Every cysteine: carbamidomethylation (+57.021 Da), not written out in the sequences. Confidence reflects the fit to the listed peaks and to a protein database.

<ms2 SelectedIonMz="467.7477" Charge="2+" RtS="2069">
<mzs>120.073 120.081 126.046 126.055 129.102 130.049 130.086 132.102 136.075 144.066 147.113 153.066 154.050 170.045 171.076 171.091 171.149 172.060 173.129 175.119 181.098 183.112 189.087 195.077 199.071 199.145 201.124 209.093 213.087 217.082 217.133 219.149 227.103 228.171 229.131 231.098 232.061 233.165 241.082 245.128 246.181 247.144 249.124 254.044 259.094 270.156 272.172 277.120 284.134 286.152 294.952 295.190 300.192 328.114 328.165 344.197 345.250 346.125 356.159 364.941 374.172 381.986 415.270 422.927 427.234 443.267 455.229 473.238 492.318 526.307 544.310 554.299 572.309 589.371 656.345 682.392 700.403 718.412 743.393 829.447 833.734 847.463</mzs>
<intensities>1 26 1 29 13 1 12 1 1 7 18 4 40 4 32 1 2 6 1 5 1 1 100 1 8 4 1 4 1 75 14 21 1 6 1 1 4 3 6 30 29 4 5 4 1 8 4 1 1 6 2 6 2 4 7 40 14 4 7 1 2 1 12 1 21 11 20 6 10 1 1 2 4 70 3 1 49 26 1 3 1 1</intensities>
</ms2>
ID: SEEPFVVK [0.99]
Mods: none
Molecular formula: C43H67N9O14
Theoretical neutral mass: 933.4807 Da
Precursor error: +0.1 ppm
Explained intensity: 71%
Cleavages seen: 7 of 7
Protein match: Exonuclease 3'-5' domain-containing protein 2 (EXD2, Q9NVH0)
Residues: 389-396
Organism: Homo sapiens
Fragment assignments:
120.08,imm(F)
129.10,y1-H2O
130.09,y1-NH3
147.11,y1
171.15,int VV-CO
189.09,a2
199.07,b2-H2O
199.15,int VV
209.09,int EP-H2O
217.08,b2
217.13,int PF-CO
219.15,int FV-CO
227.10,int EP
228.17,y2-H2O
231.10,int EE-CO
241.08,int EE-H2O
245.13,int PF
246.18,y2
247.14,int FV
259.09,int EE
295.19,y5^2
328.11,b3-H2O
344.20,int PFV
345.25,y3
346.13,b3
356.16,int EPF-H2O
374.17,int EPF
443.27,int PFVV
473.24,int EPFV
492.32,y4
589.37,y5
700.40,y6-H2O
718.41,y6
829.45,y7-H2O
847.46,y7

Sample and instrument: The sample was sourced from Homo sapiens. Fragmentation was done with HCD.